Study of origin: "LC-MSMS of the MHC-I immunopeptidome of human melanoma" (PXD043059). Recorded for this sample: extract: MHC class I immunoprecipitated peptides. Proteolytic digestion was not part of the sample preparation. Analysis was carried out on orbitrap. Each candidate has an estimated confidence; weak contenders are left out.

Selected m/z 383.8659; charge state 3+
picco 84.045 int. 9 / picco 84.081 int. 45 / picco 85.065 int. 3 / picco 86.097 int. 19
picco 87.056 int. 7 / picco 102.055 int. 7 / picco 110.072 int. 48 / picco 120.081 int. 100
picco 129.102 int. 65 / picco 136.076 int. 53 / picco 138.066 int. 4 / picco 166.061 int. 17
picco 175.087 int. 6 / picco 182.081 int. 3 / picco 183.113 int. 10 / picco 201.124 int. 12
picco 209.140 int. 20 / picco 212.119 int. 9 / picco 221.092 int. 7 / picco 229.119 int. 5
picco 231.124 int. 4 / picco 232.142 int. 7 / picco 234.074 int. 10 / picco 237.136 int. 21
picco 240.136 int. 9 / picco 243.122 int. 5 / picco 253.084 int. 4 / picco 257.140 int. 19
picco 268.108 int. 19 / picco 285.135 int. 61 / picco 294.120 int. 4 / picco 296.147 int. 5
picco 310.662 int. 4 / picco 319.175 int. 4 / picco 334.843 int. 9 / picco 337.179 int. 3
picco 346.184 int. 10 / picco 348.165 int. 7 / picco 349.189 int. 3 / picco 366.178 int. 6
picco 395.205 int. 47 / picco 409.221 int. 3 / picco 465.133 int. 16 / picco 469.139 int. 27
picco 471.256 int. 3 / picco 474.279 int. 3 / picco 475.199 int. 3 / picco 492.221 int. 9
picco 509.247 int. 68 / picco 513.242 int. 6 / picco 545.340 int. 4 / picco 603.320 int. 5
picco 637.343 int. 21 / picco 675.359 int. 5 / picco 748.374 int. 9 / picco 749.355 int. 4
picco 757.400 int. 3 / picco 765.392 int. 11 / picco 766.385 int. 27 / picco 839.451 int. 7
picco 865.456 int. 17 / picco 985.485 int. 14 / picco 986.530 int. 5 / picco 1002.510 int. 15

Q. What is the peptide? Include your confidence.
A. {"FHVEKNGRY": "99%"}

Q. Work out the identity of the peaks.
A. imm. F at 120.08, y_4 at 509.25, b_2 at 285.14, imm. Y at 136.08, imm. H at 110.07, y_3 at 395.21, imm. K-NH3 at 84.08, y_6 at 766.39, y_5 at 637.34, internal HV at 237.14, internal HV-CO at 209.14, a_2 at 257.14, y_7 at 865.46, y_8 at 1002.51, y_8-NH3 at 985.49, internal VE-CO at 201.12, y_4-NH3 at 492.22, y_8 3+ at 334.84, imm. E-H2O at 84.05, y_6-H2O at 748.37, imm. N at 87.06, internal HVE-H2O at 348.17, imm. E at 102.06, internal HVE at 366.18, b_4 at 513.24, internal VE at 229.12, y_5-NH3 2+ at 310.66, y_5 2+ at 319.18, y_6-NH3 at 749.36, y_1 at 182.08, internal VEKN at 471.26